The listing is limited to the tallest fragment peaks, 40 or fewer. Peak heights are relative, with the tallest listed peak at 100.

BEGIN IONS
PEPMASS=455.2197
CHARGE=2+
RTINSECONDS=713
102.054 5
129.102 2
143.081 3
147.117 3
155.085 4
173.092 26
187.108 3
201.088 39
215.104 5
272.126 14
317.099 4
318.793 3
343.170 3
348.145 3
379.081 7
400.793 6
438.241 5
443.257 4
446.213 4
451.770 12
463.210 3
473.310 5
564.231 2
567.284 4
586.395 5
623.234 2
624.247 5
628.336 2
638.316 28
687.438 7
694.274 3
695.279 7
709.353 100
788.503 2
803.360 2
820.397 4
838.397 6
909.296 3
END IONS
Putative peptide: AEAAEYQK (prob. 0.99)
Modified residues: none
Chemical formula: C39H60N10O15
Calculated mass: 908.4240 Da
Bond coverage: 5 of 7
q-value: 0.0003
Observed mass: 908.425 Da
Interpreted peaks:
m/z 129.10: y(1)-H2O
m/z 143.08: int. AA
m/z 173.09: a(2)
m/z 201.09: b(2)
m/z 272.13: b(3)
m/z 438.24: y(3)
m/z 446.21: precursor-H2O++
m/z 567.28: y(4)
m/z 638.32: y(5)
m/z 709.35: y(6)
m/z 838.40: y(7)

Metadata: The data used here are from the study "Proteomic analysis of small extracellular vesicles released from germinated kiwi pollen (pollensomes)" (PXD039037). Sample organism: Actinidia chinensis. Conditions of this sample: material: extracellular vesicles from pollen; treatment: germinated pollen; medium: germination medium (10% sucrose, boric acid, calcium nitrate). The digest was prepared with trypsin. Analysis was carried out on TripleTOF 6600.